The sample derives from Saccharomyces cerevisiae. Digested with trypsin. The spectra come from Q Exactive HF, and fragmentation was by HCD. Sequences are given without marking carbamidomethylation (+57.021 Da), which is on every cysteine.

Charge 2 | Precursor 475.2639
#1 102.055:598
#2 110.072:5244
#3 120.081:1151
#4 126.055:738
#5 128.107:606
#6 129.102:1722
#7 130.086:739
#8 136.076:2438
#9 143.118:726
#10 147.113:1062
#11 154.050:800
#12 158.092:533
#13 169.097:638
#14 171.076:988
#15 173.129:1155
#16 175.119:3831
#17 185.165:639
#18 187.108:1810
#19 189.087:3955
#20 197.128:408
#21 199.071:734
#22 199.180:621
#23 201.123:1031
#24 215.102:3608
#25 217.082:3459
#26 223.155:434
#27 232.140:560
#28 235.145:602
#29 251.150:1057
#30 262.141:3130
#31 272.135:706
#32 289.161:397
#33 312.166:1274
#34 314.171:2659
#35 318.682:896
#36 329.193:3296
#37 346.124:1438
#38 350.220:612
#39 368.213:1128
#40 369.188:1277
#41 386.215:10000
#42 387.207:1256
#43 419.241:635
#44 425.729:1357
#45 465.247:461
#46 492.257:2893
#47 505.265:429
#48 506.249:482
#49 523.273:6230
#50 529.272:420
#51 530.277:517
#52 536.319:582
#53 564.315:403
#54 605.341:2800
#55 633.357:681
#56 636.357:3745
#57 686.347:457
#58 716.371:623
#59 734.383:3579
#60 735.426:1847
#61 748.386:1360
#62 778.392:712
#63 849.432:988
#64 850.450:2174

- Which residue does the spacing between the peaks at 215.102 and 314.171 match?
  That is a gap of 99.069, so it matches valine (V) (residue mass 99.068).

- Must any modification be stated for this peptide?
  No, none to report.

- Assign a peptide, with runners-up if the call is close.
  VDVLHPNR
Confidence: 99%

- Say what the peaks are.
  386.215 is y3, 523.273 is y4, 110.072 is immonium H, 175.119 is y1, 636.357 is y5, 215.102 is b2, 262.141 is y4 2+, 314.171 is b3, 850.450 is y7, 735.426 is y6, 187.108 is a2, 425.729 is y7 2+, 369.188 is y3-NH3, 368.213 is y6 2+, 251.150 is LH internal, 318.682 is y5 2+, 272.135 is y2-NH3, 350.220 is VLH internal, 536.319 is a5, 158.092 is y1-NH3, 506.249 is y4-NH3, 465.247 is DVLH internal, 223.155 is LH-CO internal, 505.265 is y4-H2O, 564.315 is b5, 289.161 is y2

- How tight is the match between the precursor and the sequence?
  That is an error of -0.9 ppm, since the calculated m/z is 475.2643.